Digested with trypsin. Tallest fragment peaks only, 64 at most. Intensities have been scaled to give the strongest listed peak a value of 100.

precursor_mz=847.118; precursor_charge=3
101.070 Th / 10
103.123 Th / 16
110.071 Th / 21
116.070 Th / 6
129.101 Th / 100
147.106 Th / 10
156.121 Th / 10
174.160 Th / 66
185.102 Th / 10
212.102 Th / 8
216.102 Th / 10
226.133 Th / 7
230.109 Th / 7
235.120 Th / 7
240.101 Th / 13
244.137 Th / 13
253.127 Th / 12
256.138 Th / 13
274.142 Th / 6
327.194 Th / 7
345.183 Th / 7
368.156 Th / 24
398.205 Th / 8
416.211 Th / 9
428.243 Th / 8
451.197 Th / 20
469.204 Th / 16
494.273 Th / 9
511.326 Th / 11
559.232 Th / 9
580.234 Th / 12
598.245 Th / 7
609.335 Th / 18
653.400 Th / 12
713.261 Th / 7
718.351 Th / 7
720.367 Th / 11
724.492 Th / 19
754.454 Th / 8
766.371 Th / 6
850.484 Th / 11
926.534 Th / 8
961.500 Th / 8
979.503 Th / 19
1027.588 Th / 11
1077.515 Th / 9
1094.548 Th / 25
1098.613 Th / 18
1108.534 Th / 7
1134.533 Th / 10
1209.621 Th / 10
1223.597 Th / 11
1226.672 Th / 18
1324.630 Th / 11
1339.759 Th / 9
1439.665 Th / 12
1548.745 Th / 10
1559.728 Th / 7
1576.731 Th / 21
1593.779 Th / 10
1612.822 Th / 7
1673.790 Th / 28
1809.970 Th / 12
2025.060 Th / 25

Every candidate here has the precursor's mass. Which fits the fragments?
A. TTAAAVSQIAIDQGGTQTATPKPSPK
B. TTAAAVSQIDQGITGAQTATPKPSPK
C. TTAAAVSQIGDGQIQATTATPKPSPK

C, peptide TTAAAVSQIGDGQIQATTATPKPSPK. Matched fragment ions of the b and y series: 10 for A, 9 for B and 13 for C.

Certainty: 0.99
Assigned peaks:
immonium Q 101.070
y1-H2O 129.101
b3 274.142
b4 345.183
b5-H2O 398.205
b5 416.211
y4 428.243
y6 653.400
y7 754.454
y9 926.534
y10 1027.588
y11 1098.613
y12 1226.672
y13 1339.759
y18 1809.970
y20 2025.060